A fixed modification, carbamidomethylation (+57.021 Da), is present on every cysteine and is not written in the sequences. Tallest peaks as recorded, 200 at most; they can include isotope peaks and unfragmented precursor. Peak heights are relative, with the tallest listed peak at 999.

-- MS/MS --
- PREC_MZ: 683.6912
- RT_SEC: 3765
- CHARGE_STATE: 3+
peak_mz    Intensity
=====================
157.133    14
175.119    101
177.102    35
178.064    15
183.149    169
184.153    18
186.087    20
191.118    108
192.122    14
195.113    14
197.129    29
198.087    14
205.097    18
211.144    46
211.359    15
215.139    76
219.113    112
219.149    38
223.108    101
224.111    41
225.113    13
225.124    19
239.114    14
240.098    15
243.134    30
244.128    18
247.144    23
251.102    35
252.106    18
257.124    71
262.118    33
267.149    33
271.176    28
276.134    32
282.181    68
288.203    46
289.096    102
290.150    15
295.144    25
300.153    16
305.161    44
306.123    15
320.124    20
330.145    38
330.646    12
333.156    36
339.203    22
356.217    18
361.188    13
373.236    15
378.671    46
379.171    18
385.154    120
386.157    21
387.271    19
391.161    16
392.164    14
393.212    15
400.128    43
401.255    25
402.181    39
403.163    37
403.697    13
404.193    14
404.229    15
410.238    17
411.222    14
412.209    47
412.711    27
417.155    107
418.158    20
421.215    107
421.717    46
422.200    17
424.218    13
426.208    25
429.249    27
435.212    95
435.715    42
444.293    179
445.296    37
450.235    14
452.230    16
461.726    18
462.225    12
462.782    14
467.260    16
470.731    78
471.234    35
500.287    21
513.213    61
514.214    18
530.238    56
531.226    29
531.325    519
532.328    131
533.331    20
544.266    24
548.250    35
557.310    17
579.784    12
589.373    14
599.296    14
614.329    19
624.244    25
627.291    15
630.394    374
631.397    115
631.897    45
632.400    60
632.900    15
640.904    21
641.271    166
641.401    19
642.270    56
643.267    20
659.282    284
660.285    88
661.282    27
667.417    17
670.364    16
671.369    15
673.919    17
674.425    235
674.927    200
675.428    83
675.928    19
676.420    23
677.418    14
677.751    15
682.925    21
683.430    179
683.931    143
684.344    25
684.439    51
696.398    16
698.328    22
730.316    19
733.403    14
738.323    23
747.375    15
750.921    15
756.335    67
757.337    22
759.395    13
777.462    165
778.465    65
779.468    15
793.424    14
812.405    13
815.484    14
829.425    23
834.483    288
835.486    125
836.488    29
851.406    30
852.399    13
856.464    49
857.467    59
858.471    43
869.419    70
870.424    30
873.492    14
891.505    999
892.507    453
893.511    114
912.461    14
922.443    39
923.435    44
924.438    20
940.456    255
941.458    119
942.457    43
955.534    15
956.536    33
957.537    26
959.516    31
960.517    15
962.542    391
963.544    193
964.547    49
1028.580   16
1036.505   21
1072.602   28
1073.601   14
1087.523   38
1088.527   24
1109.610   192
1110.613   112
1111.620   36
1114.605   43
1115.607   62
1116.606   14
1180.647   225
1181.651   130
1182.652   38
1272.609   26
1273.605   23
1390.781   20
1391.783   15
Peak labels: 175.12 (y1 +R), 288.20 (y2 +L), 387.27 (y3 +V), 444.29 (y4 +G), 531.33 (y5 +S), 630.39 (y6 +V), 777.46 (y7 +F), 834.48 (y8 +G), 891.51 (y9 +G), 962.54 (y10 +A), 1109.61 (y11 +F), 1180.65 (y12 +A), 1390.78 (y14 +PI), 243.13 (b2 +EL), 403.16 (b3 +C), 531.23 (b4 +Q), 659.28 (b5 +Q), 756.34 (b6 +P), 869.42 (b7 +I), 940.46 (b8 +A), 1087.52 (b9 +F), 1272.61 (b12 +AGG), 271.18 (y2-NH3), 873.49 (y9-H2O), 750.92 (y15-H2O^2), 225.12 (b2-H2O), 385.15 (b3-H2O), 513.21 (b4-H2O), 641.27 (b5-H2O), 738.32 (b6-H2O), 851.41 (b7-H2O), 922.44 (b8-H2O), 923.44 (b8-NH3), 215.14 (a2), 912.46 (a8), 177.10 (int GF-CO), 183.15 (int PI-CO), 186.09 (int AGG), 191.12 (int AF-CO), 205.10 (int GF), 211.14 (int PI), 219.11 (int AF), 219.15 (int FV-CO), 244.13 (int VSG), 247.14 (int FV), 257.12 (int QQ), 262.12 (int GGF), 276.13 (int FAG), 282.18 (int PIA), 289.10 (int CQ), 290.15 (int AFA), 333.16 (int FAGG), 339.20 (int QPI), 361.19 (int GGFV), 402.18 (int LCQ), 410.24 (int QPIA), 417.16 (int CQQ), 429.25 (int PIAF), 467.26 (int QQPI), 500.29 (int PIAFA), 530.24 (int LCQQ), 557.31 (int PIAFAG), 184.15 (int PI-CO isotope), 192.12 (int AF-CO isotope), 386.16 (b3-H2O isotope), 418.16 (int CQQ isotope), 445.30 (y4 isotope), 514.21 (b4-H2O isotope), 532.33 (y5 isotope), 533.33 (y5 2nd isotope), 631.40 (y6 isotope), 632.40 (y6 2nd isotope), 642.27 (b5-H2O isotope), 660.29 (b5 isotope), 661.28 (b5 2nd isotope), 757.34 (b6 isotope), 778.47 (y7 isotope), 779.47 (y7 2nd isotope), 835.49 (y8 isotope), 836.49 (y8 2nd isotope), 870.42 (b7 isotope), 892.51 (y9 isotope), 893.51 (y9 2nd isotope), 924.44 (b8-NH3 isotope), 941.46 (b8 isotope), 942.46 (b8 2nd isotope), 963.54 (y10 isotope), 964.55 (y10 2nd isotope), 1088.53 (b9 isotope), 1110.61 (y11 isotope), 1111.62 (y11 2nd isotope), 1181.65 (y12 isotope), 1182.65 (y12 2nd isotope), 1273.61 (b12 isotope), 1391.78 (y14 isotope)
Rank 1: ELCQQPIAFAGGFVSGVLR (near certain)
Mods: only the fixed ones
Molecular formula: C92H145N25O26S
Calculated monoisotopic mass: 2048.0513 Da
Share of listed intensity explained: 72%
Backbone bonds with an ion: 17 of 18
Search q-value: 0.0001
From protein: UPF0426 protein ssl0294 (ssl0294, P74786)
Organism: Synechocystis sp.
Residues the ladder does not order: E1-L2

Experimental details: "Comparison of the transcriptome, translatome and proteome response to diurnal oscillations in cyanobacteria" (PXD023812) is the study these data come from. Taxonomy: Synechocystis sp. PCC 6803 substr. GT-I. Sample conditions: strain: PCC 6803 substrain GT-I; material: cells; medium: BG-11; setting: turbidostat photobioreactor, artificial day-night light regime, 7% CO2. Digestion of the proteins employed trypsin. Fragment spectra were generated by HCD and measured on Q Exactive HF.